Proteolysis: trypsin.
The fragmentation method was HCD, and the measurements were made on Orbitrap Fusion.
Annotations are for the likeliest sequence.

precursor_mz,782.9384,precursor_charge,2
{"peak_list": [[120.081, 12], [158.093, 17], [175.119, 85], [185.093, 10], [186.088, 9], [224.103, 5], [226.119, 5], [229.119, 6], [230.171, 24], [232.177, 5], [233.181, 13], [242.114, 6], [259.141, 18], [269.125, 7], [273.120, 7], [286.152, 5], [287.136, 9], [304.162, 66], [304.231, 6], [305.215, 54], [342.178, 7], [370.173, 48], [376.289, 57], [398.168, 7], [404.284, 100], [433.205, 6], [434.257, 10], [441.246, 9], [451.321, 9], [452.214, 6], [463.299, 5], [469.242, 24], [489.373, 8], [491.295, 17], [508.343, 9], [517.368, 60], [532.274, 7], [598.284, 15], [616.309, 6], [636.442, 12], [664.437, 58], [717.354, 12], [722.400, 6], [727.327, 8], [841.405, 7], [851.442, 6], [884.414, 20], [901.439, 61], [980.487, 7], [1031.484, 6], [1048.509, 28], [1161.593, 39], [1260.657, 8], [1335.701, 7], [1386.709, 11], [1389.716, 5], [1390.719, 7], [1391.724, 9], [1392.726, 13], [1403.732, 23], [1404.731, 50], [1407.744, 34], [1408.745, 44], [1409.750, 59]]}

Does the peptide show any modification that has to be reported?
Yes. What should be reported: a TMTpro tag on the N-terminus.

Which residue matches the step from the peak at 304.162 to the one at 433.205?
The gap is 129.043, which matches glutamate (E), residue mass 129.043.

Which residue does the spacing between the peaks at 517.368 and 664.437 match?
The match is phenylalanine (F): gap 147.069, residue mass 147.068.

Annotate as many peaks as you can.
175.12 y1 +R; 304.16 y2 +E; 433.21 y3 +E; 532.27 y4 +V; 717.35 y6 +GQ; 901.44 y8 +PS; 1048.51 y9 +F; 1161.59 y10 +L; 404.28 b1 +[+304.2071]-V; 517.37 b2 +L; 664.44 b3 +F; 158.09 y1-NH3; 286.15 y2-H2O; 287.14 y2-NH3; 884.41 y8-NH3; 1031.48 y9-NH3; 376.29 a1; 489.37 a2; 636.44 a3; 185.09 internal PS; 186.09 internal GQ; 224.10 internal PSG-H2O; 229.12 internal VE; 242.11 internal PSG; 273.12 internal SGQ; 370.17 internal PSGQ; 469.24 internal PSGQV; 598.28 internal PSGQVE; 120.08 imm. F; 305.22 whole tag

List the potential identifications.
[+304.2071]-VLFPSGQVEER, very high

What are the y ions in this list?
y1, y2, y3, y4, y6, y8, y9 and y10.